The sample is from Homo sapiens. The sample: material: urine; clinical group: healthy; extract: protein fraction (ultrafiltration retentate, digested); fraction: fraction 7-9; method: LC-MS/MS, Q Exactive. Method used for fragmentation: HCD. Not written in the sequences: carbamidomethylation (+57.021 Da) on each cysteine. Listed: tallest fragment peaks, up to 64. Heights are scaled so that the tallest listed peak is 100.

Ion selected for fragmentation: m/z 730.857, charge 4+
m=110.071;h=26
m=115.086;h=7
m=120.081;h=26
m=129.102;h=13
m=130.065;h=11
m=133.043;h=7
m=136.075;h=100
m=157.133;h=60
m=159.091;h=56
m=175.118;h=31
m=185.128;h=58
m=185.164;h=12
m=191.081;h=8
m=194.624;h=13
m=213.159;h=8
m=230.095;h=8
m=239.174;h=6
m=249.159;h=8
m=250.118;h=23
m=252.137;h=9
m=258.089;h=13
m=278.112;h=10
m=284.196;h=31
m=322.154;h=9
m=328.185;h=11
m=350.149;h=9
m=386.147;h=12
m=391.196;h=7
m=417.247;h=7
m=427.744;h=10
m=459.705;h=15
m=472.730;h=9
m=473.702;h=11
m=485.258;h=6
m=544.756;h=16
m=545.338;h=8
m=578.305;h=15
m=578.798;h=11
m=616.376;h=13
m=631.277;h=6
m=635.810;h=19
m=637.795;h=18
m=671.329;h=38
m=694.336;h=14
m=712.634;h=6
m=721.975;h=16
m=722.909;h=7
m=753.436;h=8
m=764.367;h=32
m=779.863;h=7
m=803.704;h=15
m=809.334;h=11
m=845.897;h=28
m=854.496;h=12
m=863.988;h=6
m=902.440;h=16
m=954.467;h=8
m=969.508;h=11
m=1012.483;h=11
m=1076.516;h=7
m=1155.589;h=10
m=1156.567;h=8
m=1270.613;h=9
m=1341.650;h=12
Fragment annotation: 175.118: y(1)+, 417.247: y(3)+, 545.338: y(4)+, 616.376: y(5)+, 753.436: y(6)+, 427.744: y(7)++, 969.508: y(8)+, 485.258: y(8)++, 1155.589: y(9)+, 1270.613: y(10)+, 635.810: y(10)++, 1341.650: y(11)+, 671.329: y(11)++, 764.367: y(12)++, 845.897: y(13)++, 902.440: y(14)++, 1012.483: y(16)++, 1076.516: y(17)++, 803.704: y(19)+++, 185.128: b(2)+, 284.196: b(3)+, 954.467: b(9)+, 157.133: a(2)+, 185.164: int IV-CO, 213.159: int IV, 230.095: int PC-CO, 258.089: int PC, 322.154: int YW-CO, 328.185: int VLD, 350.149: int YW, 386.147: int PCQ, 110.071: H immonium, 133.043: C(cam) immonium, 136.075: Y immonium, 159.091: W immonium
Interpretation: AIVLDPCQGYLYWADWDTHAKIER (0.99)
PTMs: only the fixed ones
Formula: C134H194N34O38S
Monoisotopic mass: 2919.4014 Da
Intensity explained: 69%
Cleavages seen: 19 of 23
Protein: Low-density lipoprotein receptor-related protein 2 (LRP2, P98164)
Species: Homo sapiens
Order not shown by the fragments: A1-I2, L4-D5, P6-C7, I22-E23